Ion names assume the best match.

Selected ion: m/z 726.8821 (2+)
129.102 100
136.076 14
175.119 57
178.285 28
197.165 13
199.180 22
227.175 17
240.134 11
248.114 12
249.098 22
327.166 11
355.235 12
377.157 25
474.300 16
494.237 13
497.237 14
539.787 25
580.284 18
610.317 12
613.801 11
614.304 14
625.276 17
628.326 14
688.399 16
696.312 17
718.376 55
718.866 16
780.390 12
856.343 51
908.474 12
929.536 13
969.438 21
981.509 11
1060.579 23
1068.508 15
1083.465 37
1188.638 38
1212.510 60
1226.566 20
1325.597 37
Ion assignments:
- y1+, 175.12
- y6+, 780.39
- y7+, 908.47
- y8+, 1068.51
- y10+, 1226.57
- y10++, 613.80
- b2+, 227.18
- a2+, 199.18
- precursor-NH3++, 718.38
- y10++ 13C, 614.30
Peptide matches:
  LLSAC[Carbamidomethyl]KELFSER (confidence 90%)
Chemical formula: C63H105N17O20S | Theoretical neutral mass: 1451.7443 Da | Precursor mass error: +3.7 ppm | Intensity explained: 25% | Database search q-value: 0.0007 | Protein match: Gem-associated protein 5 (Gemin5, Q8BX17) | Precursor neutral mass: 1451.750 Da

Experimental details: The biological material was derived from Mus musculus. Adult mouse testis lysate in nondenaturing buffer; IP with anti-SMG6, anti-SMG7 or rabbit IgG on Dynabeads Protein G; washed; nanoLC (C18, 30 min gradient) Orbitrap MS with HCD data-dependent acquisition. Sample conditions: material: chromatoid body from testis; genotype: Smg6 germ-cell conditional knockout (Ngn3-Cre); extract: DDX4 immunoprecipitation (chromatoid body isolation). Digestion protease: trypsin. Note that the data were acquired on LTQ Orbitrap Elite with HCD fragmentation.